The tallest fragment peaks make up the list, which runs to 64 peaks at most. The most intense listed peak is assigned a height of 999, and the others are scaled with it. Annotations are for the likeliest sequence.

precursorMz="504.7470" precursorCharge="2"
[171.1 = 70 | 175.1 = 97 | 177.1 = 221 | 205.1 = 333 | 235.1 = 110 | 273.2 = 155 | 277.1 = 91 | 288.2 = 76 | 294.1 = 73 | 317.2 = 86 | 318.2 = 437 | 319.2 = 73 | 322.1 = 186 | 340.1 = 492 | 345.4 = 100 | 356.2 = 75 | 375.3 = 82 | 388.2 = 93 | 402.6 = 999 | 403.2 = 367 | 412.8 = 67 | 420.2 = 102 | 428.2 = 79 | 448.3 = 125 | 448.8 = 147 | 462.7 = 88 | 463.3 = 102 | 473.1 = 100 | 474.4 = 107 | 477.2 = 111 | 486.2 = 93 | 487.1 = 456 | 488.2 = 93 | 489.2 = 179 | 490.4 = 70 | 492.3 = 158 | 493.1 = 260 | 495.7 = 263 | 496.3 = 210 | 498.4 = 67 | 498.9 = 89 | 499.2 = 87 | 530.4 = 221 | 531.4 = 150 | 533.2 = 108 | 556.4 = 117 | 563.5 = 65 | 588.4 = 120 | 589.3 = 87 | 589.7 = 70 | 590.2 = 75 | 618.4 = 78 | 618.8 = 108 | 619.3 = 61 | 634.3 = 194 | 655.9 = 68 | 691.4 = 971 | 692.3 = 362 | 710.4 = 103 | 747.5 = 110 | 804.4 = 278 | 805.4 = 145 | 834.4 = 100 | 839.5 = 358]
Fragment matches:
175.1	y1 +R
288.2	y2 +L
345.4	y3 +G
634.3	y5 +EC[+57.0215]
691.4	y6 +G
804.4	y7 +I
402.6	y7(2+)
205.1	b2 +GF
318.2	b3 +I
375.3	b4 +G
834.4	b8
486.2	b5-H2O
177.1	a2
495.7	parent-H2O(2+)
692.3	y6 iso1
805.4	y7 iso1
Rank 1: GFIGEC[+57.0215]GLR
Confidence in the match: about even
Alternative assignments: GFLGEC[+57.0215]GLR (about even)
Measured neutral mass: 1007.479 Da

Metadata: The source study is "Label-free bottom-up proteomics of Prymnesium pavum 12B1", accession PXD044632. The specimen is from Prymnesium parvum. Proteins were cut into peptides with trypsin. Recorded with CID fragmentation (instrument: Orbitrap Fusion). Fragment masses are of low resolution, good to about 0.5 m/z.